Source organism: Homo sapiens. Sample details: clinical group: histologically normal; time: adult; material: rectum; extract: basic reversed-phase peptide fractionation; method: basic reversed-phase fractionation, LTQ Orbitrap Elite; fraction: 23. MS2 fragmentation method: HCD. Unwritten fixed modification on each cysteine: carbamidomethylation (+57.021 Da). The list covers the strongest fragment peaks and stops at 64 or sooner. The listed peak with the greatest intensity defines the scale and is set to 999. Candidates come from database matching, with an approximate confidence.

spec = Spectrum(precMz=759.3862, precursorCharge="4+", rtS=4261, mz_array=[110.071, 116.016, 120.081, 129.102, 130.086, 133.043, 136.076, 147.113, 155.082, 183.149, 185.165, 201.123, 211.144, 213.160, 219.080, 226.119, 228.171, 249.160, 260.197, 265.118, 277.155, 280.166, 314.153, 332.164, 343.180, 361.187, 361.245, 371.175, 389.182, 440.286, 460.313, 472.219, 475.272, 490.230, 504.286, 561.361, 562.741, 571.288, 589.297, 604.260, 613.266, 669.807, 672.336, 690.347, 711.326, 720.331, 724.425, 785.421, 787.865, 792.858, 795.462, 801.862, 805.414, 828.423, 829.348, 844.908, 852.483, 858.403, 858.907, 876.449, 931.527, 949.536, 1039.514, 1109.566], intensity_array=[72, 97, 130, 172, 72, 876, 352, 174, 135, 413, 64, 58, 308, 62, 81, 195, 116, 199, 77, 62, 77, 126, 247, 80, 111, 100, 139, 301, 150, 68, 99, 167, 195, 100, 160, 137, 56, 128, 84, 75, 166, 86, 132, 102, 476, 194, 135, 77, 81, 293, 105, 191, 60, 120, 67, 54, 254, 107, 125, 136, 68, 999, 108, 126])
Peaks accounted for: y1 +K (147.113); y2 +I (260.197); y3 +T (361.245); y4 +V (460.313); y5 +T (561.361); y6 +Y (724.425); y7 +A (795.462); y8 +G (852.483); y9 +P (949.536); y9++ (475.272); y10 +C (1109.566); y25++++ (690.347); b2 +YI (277.155); b7 (829.348); b10++ +GTH (562.741); b11++ +T (613.266); b12++ +I (669.807); b13++ +T (720.331); b14++ +Y (801.862); b15++ +I (858.403); y1-H2O (129.102); y1-NH3 (130.086); y9-H2O (931.527); b11-H2O++ (604.260); b13-H2O++ (711.326); b14-H2O++ (792.858); a2 (249.160); int PG (155.082); int IP-CO (183.149); int TV (201.123); int IP (211.144); int PGA (226.119); int TY (265.118); int PLC (371.175); int PGAY (389.182); int PGAYT (490.230); int PGAYTV (589.297); immonium H (110.071); immonium C(cam) (133.043); immonium Y (136.076); b15++ 13C (858.907)
First choice: YIQDHGDGTHTITYIPLCPGAYTVTIK, probability 99%
Precursor error: +8.3 ppm | Intensity explained: 76% | Source protein: Filamin-A (FLNA, P21333) | Taxon: Homo sapiens | Precursor neutral mass: 3033.516 Da